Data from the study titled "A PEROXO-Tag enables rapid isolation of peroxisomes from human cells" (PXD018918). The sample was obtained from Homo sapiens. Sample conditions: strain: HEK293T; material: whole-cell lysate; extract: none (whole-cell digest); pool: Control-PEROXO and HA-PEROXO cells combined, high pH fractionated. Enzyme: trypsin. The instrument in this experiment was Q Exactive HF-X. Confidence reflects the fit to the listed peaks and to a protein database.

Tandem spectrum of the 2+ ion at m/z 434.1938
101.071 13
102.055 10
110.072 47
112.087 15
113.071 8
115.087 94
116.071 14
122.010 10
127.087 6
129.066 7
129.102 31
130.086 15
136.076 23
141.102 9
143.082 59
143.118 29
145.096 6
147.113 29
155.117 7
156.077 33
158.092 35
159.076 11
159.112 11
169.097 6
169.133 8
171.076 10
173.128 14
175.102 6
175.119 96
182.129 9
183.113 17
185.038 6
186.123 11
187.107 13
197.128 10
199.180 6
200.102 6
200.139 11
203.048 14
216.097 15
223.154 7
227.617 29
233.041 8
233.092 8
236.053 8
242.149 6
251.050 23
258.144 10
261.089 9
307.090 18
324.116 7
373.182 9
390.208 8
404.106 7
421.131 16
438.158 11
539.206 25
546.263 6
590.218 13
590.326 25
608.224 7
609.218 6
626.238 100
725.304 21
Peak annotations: 175.119 y1 +R, 324.116 y2 +C[+45.9877], 438.158 y3 +N, 539.206 y4 +T, 626.238 y5 +S, 725.304 y6 +V, 143.082 b2 +AA, 242.149 b3 +V, 158.092 y1-17, 307.090 y2-17, 421.131 y3-17, 608.224 y5-18, 115.087 a2, 159.112 internal VS-28, 169.097 internal VS-18, 187.107 internal VS, 216.097 internal TN, 258.144 internal AVS, 112.087 immonium R-17
Ranking:
  AAVSTNC[+45.9877]R (prob. 99%)
Modified residues: methylthio (MMTS) blocking on C7
Calculated mass: 866.3739 Da
Intensity explained: 48%
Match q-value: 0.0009
Observed mass: 866.373 Da
Order not fixed by the main ion series: none